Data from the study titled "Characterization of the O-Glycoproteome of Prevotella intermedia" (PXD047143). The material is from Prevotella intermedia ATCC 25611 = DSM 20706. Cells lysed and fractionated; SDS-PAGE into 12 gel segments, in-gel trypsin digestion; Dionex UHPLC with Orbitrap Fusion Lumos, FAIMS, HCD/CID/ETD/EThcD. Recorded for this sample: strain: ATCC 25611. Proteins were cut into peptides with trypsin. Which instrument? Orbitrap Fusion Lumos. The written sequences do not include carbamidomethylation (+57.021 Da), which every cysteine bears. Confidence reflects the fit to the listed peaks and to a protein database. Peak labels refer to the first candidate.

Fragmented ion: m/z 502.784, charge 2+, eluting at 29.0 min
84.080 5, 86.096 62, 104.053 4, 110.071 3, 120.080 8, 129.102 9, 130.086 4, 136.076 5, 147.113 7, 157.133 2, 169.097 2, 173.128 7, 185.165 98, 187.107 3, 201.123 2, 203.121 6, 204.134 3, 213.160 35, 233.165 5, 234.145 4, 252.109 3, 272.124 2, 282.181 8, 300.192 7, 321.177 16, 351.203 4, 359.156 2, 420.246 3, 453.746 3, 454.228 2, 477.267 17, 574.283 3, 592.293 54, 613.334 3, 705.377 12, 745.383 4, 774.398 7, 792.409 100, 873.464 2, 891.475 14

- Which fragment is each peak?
  147.113 -> y1 | 234.145 -> y2 | 321.177 -> y3 | 420.246 -> y4 | 477.267 -> y5 | 592.293 -> y6 | 705.377 -> y7 | 792.409 -> y8 | 891.475 -> y9 | 213.160 -> b2 | 300.192 -> b3 | 129.102 -> y1-H2O | 130.086 -> y1-NH3 | 574.283 -> y6-H2O | 774.398 -> y8-H2O | 873.464 -> y9-H2O | 282.181 -> b3-H2O | 185.165 -> a2 | 169.097 -> int VS-H2O | 173.128 -> int SI-CO | 187.107 -> int VS | 201.123 -> int SI | 272.124 -> int N[Deamidated]GV | 359.156 -> int N[Deamidated]GVS | 84.080 -> immonium K-NH3 | 86.096 -> immonium L/I

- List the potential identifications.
  IVSIN[Deamidated]GVSSK
Match confidence: high, 99%

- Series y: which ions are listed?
  y1, y2, y3, y4, y5, y6, y7, y8 and y9.

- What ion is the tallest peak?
  mz=792.409; ion=y8; description=the last 8 residues (SINGVSSK), charge 1+

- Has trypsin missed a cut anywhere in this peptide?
  Zero missed sites.

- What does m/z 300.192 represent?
  At m/z 300.192 the ion is b3, which denotes the first 3 residues (IVS), charge 1+.